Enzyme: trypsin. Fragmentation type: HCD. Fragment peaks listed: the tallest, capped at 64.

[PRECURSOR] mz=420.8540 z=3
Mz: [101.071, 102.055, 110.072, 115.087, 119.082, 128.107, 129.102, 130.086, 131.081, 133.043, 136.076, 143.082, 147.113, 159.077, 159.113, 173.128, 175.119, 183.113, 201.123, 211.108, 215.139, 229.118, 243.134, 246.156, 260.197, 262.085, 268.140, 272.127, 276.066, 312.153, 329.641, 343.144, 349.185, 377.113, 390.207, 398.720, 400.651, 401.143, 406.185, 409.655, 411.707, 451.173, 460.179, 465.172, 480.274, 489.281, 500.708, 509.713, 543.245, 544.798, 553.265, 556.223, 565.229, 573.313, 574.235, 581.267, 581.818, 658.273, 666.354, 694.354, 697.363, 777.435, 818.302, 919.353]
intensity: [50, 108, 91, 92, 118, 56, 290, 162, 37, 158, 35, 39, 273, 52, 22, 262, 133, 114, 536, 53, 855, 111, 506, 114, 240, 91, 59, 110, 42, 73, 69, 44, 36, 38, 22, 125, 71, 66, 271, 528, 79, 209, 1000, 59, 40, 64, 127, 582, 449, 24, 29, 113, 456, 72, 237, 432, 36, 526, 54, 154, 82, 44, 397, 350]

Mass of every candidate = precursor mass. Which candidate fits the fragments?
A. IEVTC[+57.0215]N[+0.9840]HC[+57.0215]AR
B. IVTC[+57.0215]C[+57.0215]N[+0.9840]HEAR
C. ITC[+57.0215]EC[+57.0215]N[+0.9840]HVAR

Option A, IEVTC[+57.0215]N[+0.9840]HC[+57.0215]AR.

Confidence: 99%
Fragment ions: imm. E = 102.055, imm. H = 110.072, imm. C(cam) = 133.043, internal VT-CO = 173.128, y1 = 175.119, internal VT-H2O = 183.113, internal VT = 201.123, internal EV-H2O = 211.108, a2 = 215.139, internal EV = 229.118, b2 = 243.134, y2 = 246.156, internal TC[+57.0215] = 262.085, y4++ = 272.127, internal C[+57.0215]N[+0.9840] = 276.066, y5++ = 329.641, internal TC[+57.0215]N[+0.9840] = 377.113, y6-NH3++ = 401.143, y3 = 406.185, y6++ = 409.655, y7-H2O++ = 451.173, y7++ = 460.179, y8-H2O++ = 500.708, y8++ = 509.713, y4 = 543.245, y9-H2O++ = 565.229, y9++ = 574.235, y5 = 658.273, y6 = 818.302, y7 = 919.353